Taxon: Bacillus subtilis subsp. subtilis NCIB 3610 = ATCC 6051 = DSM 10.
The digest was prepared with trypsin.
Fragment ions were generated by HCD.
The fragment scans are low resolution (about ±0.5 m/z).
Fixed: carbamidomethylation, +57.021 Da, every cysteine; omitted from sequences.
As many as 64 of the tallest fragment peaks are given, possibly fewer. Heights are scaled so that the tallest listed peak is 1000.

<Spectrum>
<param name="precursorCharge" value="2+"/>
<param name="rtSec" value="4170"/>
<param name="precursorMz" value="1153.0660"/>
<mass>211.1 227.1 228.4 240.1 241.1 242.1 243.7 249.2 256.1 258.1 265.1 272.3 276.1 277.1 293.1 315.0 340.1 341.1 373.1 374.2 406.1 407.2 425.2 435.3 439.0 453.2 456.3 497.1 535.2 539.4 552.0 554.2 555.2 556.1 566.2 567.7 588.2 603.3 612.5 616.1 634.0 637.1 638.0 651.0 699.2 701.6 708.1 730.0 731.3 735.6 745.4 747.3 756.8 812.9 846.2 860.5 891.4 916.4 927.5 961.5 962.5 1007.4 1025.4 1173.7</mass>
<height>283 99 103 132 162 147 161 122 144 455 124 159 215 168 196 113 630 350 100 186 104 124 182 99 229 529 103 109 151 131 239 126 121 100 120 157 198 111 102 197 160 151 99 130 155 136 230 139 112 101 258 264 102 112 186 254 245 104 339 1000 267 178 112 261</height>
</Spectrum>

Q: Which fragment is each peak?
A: 439.0 = y3 +YEQ | 891.4 = y7 | 699.2 = b5 | 846.2 = b6 +F | 961.5 = b7 +D | 276.1 = y2 or a2 | 535.2 = b4-NH3 or y4-NH3 | 552.0 = y4 or b4 | 962.5 = b7 iso1

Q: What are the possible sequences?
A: RFTFFFDPDQLPLELYEQ
Est. probability: 99%

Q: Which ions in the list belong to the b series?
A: b5, b6 and b7.